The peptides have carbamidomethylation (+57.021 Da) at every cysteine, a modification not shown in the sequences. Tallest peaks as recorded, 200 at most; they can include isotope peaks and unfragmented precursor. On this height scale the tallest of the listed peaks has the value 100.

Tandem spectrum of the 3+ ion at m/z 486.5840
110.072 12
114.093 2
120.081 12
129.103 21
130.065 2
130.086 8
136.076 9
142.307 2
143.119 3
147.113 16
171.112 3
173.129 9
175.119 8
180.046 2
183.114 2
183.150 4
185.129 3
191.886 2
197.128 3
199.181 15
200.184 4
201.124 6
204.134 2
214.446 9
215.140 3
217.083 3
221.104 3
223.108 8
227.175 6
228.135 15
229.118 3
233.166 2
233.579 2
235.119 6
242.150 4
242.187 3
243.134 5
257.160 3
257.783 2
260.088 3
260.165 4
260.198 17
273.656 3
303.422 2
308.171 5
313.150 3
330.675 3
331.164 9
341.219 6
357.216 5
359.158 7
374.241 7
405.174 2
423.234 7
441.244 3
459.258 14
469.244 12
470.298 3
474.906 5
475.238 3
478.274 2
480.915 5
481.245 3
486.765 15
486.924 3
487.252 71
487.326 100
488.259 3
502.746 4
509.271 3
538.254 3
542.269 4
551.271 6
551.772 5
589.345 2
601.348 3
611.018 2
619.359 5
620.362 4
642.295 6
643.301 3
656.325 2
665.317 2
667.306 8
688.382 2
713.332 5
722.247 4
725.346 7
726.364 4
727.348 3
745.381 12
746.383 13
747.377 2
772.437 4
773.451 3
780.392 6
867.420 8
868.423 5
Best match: KDLPHSLEDFTR, 99%
Modified residues: none; Formula: C64H100N18O21; Precursor error: -0.6 ppm; Matched intensity: 17%; Bond coverage: 9 of 11; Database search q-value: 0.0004; Protein's organism: Danio rerio; Neutral mass: 1456.730 Da
Fragment annotation: y1 (175.119); y3 (423.234); y4 (538.254); y5 (667.306); y6 (780.392); y7 (867.420); y8++ (502.746); y9++ (551.271); y11++ (665.317); b3 (357.216); y9-H2O++ (542.269); y11-H2O++ (656.325); b6-H2O++ (330.675); b6-NH3++ (331.164); precursor-NH3+++ (480.915); immonium H (110.072); immonium F (120.081); y9++ 13C (551.772); y7 13C (868.423)

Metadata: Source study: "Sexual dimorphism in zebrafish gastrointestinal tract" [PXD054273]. The specimen is from Danio rerio. Sample details: material: gastrointestinal tract. Protease used: trypsin. Peptides were fragmented with HCD and the spectra were recorded on Q Exactive HF.